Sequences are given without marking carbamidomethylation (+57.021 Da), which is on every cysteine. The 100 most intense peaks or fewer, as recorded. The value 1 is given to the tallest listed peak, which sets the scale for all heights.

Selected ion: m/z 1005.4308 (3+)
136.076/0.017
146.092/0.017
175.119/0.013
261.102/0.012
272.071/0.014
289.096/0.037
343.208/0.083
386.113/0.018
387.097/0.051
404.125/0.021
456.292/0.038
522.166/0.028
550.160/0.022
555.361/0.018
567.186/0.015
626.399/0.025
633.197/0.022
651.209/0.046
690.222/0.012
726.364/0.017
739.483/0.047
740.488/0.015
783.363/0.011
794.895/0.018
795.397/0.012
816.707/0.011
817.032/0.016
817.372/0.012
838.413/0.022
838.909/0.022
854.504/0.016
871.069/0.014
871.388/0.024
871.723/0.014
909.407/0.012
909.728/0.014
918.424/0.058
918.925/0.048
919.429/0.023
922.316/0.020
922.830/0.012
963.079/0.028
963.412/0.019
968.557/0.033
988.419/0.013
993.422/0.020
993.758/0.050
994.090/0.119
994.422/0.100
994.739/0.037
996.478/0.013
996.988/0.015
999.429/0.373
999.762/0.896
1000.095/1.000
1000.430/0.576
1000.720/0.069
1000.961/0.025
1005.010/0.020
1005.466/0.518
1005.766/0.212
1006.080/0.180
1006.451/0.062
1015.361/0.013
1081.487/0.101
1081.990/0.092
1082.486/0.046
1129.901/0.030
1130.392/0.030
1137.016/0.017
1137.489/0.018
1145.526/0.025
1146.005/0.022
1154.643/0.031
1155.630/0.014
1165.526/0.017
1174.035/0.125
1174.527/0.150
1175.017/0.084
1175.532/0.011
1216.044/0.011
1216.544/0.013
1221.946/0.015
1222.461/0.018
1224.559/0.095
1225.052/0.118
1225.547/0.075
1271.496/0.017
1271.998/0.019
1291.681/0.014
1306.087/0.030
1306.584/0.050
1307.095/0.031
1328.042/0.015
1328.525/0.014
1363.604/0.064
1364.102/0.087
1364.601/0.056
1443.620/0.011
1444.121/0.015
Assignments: y1 +R (175.119); y3 +PA (343.208); y4 +I (456.292); y5 +V (555.361); y6 +A (626.399); y7 +L (739.483); y8 +D (854.504); y9 +N (968.557); y10 +W (1154.643); y11 +H (1291.681); y12++ +C (726.364); y13++ +H (794.895); y14++ +S (838.413); y15++ +C (918.424); y17++ +YY (1081.487); y18++ +Q (1145.526); y19++ +G (1174.035); y20++ +T (1224.559); y21++ +Y (1306.087); y22++ +D (1363.604); y23++ +C (1443.620); b2 +QC (289.096); b3 +D (404.125); b4 +Y (567.186); y15-H2O++ (909.407); y18-NH3++ (1137.016); y19-NH3++ (1165.526); y20-NH3++ (1216.044); b2-NH3 (272.071); b3-H2O (386.113); b3-NH3 (387.097); b4-NH3 (550.160); b5-NH3 (651.209); b14-NH3++ (922.316); b15-NH3++ (1015.361); b17-NH3++ (1129.901); b19-NH3++ (1221.946); b20-NH3++ (1271.496); b21-NH3++ (1328.042); a2 (261.102); p-H2O+++ (999.429); p-NH3+++ (999.762); imm. Y (136.076); y7 M+1 (740.488); y13++ M+1 (795.397); y14++ M+1 (838.909); y15++ M+1 (918.925); y15++ M+2 (919.429); p-NH3+++ M+1 (1000.095); p-NH3+++ M+2 (1000.430); y17++ M+1 (1081.990); y17++ M+2 (1082.486); y19++ M+1 (1174.527); y20-NH3++ M+1 (1216.544); y20++ M+1 (1225.052); y20++ M+2 (1225.547); b20-NH3++ M+1 (1271.998); y21++ M+1 (1306.584); y21++ M+2 (1307.095); y22++ M+1 (1364.102); y22++ M+2 (1364.601); y23++ M+1 (1444.121)
Top candidate: QCDYTGQYYCSHCHWNDLAVIPAR
Probability correct: 0.99
Molecular formula: C130H184N38O40S3; Precursor neutral mass: 3013.271 Da

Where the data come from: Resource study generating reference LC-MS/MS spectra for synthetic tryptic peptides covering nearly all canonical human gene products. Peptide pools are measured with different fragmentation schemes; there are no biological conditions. The sample: run type: standard. How were the ions fragmented? By HCD. No biological sample was used; the peptides were synthesised.